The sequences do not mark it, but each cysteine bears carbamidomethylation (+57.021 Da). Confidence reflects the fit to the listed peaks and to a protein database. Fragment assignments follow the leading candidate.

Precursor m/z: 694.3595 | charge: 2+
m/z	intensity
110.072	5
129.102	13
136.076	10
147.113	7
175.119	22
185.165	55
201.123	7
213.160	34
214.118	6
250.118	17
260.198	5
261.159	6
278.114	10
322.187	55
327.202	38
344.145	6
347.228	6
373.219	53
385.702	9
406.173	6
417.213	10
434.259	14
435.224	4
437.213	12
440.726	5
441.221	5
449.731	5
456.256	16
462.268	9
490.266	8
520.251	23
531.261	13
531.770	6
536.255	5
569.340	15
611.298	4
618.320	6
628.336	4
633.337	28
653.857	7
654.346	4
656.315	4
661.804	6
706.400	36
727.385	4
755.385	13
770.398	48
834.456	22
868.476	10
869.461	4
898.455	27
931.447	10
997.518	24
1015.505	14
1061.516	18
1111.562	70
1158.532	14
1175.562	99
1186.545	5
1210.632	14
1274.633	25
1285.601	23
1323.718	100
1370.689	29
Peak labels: 175.119 is y1 | 373.219 is y3 | 520.251 is y4 | 633.337 is y5 | 770.398 is y6 | 385.702 is y6++ | 898.455 is y7 | 449.731 is y7++ | 1061.516 is y8 | 531.261 is y8++ | 1175.562 is y9 | 1274.633 is y10 | 213.160 is b2 | 327.202 is b3 | 490.266 is b4 | 618.320 is b5 | 755.385 is b6 | 1015.505 is b8 | 456.256 is y4-CH4SO | 569.340 is y5-CH4SO | 706.400 is y6-CH4SO | 834.456 is y7-CH4SO | 440.726 is y7-H2O++ | 441.221 is y7-NH3++ | 997.518 is y8-CH4SO | 1111.562 is y9-CH4SO | 1158.532 is y9-NH3 | 1210.632 is y10-CH4SO | 185.165 is a2 | 462.268 is a4 | 727.385 is a6 | 214.118 is internal VN | 250.118 is internal NY-CO | 278.114 is internal NY | 406.173 is internal NYQ | 110.072 is imm(H) | 136.076 is imm(Y)
Assignment: LVNYQHLM[Oxidation]PTR, secure
Modified residues: oxidation on M8 | Mass error: -2.4 ppm | Backbone bonds with an ion: 9 of 10 | Measured neutral mass: 1386.704 Da | Order not shown by the fragments: P9-T10

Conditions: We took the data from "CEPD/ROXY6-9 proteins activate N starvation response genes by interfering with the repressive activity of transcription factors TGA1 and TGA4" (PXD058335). In terms of species, the sample is from Arabidopsis thaliana. Sample conditions: strain: Col-0; material: root; treatment: biotin 150 µM, 1 h; extract: streptavidin pull-down of biotinylated proteins. Protein cleavage by trypsin. Source instrument: Q Exactive HF. Charge deconvolution was applied to those fragments whose charge was readable.